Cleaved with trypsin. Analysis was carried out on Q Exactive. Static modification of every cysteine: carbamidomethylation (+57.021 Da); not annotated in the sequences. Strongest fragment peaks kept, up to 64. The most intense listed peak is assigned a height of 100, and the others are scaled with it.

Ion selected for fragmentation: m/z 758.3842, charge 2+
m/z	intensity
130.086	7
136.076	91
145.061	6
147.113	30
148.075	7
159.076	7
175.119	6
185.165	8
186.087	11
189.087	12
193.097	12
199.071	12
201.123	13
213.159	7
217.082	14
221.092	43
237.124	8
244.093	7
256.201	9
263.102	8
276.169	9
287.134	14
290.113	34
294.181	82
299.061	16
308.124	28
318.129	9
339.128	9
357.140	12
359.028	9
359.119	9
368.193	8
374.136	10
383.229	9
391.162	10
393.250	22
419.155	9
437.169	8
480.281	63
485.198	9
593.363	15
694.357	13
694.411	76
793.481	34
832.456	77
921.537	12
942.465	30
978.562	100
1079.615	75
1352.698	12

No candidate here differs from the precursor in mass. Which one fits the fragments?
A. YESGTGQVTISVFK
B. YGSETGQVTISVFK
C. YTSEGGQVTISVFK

B
Matching b and y ions: 12 for A, 14 for B and 10 for C.

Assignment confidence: 0.90
Identified fragments:
ion	m/z
y1-NH3	130.086
immonium Y	136.076
int. GS	145.061
y1	147.113
int. TG	159.076
int. GQ	186.087
int. SE-CO	189.087
a2	193.097
int. SE-H2O	199.071
int. VT	201.123
int. SE	217.082
b2	221.092
y2-H2O	276.169
int. TGQ	287.134
b3-H2O	290.113
y2	294.181
b3	308.124
int. SET	318.129
y3	393.250
b4-H2O	419.155
b4	437.169
y4	480.281
y5	593.363
y6	694.411
y7	793.481
y8	921.537
y9	978.562
y10	1079.615
y13	1352.698